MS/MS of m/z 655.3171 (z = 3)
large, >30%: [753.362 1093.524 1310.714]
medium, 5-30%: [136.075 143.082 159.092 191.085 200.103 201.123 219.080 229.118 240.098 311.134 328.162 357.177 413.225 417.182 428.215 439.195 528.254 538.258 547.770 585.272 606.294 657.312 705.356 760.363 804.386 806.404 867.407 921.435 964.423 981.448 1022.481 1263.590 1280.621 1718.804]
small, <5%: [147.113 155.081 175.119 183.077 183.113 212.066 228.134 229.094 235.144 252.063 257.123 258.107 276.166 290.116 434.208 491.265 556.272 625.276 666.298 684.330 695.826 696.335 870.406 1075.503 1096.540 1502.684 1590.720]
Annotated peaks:
159.092 → immonium W
175.119 → y1
200.103 → int QA
201.123 → a2
228.134 → int LN
229.094 → int NN
229.118 → b2
240.098 → int EQ-18
257.123 → int QQ
258.107 → int EQ
276.166 → y2
328.162 → int QAQ
357.177 → b3
413.225 → y3
428.215 → b4
434.208 → y8(2+)
528.254 → y4
538.258 → b5-18
547.770 → y10(2+)
556.272 → b5
585.272 → y5
684.330 → b6
753.362 → y7
804.386 → y14(2+)
867.407 → y8
870.406 → b7
964.423 → y9-17
981.448 → y9
1263.590 → y11-17
1280.621 → y11
1718.804 → y15-17
Sequences that fit:
1. VEQAQQWLNNPAGDHTR, 0.99
Modified residues: none
Chemical formula: C83H126N28O28
Species: Nematostella vectensis
Precursor neutral mass: 1962.929 Da
Order taken from the database: V1-E2, P11-A12

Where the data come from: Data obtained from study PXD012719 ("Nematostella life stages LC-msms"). Origin (species): Nematostella vectensis. Enzymatic digestion was performed using trypsin. The data come from Q Exactive. Processing: isotope clusters collapsed and converted to charge 1; other peaks left as measured.